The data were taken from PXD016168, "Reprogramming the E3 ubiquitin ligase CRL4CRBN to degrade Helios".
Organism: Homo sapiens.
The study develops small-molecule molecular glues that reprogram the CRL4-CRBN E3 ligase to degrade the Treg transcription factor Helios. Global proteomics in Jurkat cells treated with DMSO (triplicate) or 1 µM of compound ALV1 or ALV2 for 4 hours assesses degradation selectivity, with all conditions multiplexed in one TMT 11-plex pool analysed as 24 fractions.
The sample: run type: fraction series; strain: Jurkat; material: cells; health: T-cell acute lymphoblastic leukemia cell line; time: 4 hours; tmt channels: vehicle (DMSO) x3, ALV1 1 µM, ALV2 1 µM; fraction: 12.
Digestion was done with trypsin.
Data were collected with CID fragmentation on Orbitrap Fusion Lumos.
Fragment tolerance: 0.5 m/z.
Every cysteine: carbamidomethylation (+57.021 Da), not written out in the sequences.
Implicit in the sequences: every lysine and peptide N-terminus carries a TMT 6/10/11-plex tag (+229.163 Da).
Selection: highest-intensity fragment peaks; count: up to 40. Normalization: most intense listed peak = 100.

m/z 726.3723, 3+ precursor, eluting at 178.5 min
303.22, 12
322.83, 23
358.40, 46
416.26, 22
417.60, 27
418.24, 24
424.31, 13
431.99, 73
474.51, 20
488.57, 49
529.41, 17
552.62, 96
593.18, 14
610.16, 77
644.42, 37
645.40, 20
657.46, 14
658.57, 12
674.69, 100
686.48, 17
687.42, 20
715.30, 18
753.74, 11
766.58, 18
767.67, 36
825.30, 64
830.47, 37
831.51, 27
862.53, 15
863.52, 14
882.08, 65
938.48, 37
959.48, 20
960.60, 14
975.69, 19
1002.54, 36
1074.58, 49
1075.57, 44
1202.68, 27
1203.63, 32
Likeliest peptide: GHYGAFLQDEWDLLQR
ID confidence: almost certain
Close rivals: none
Molecular formula: C97[13C]4H146N25[15N]O28
From protein: tRNA-dihydrouridine(16/17) synthase [NAD(P)(+)]-like (DUS1L, Q6P1R4)
Location: 116-131
Observed mass: 2176.095 Da
Identified fragments: y2 (303.22) | b4²⁺ or y5²⁺ (322.83) | b5²⁺ (358.40) | y3 (416.26) | b2 (424.31) | b6²⁺ (431.99) | b7²⁺ (488.57) | y4 (529.41) | b8²⁺ (552.62) | b9²⁺ (610.16) | y5 or b4 (644.42) | b10²⁺ (674.69) | a5 (687.42) | b5 (715.30) | y12²⁺ or b11²⁺ (767.67) | b12²⁺ (825.30) | y6 (830.47) | b6 (862.53) | y7 (959.48) | y7 isotope (960.60) | b7 (975.69) | y8 (1074.58) | y9 (1202.68)